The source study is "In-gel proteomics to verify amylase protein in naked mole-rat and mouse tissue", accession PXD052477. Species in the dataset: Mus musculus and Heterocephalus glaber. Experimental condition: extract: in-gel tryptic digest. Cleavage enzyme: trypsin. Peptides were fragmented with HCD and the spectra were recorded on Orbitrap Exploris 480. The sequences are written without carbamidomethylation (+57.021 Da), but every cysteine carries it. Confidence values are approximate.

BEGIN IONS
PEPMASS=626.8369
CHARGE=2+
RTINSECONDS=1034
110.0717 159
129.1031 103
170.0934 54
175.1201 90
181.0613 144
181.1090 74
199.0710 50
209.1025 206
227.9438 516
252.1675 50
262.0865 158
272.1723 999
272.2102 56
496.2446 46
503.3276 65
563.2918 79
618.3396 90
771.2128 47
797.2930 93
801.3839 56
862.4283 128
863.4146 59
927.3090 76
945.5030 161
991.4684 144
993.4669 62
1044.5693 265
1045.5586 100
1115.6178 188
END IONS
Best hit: HAVDIEEKGVR (confidence 90%)
Modifications: none; Monoisotopic mass: 1251.6571 Da; Bonds covered: 4 of 10; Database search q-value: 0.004; Measured neutral mass: 1251.659 Da
Assigned peaks: {"110.0717": "Imm-H", "175.1201": "y1+", "181.1090": "a2+", "209.1025": "b2+", "945.5030": "y8+", "1044.5693": "y9+", "1115.6178": "y10+"}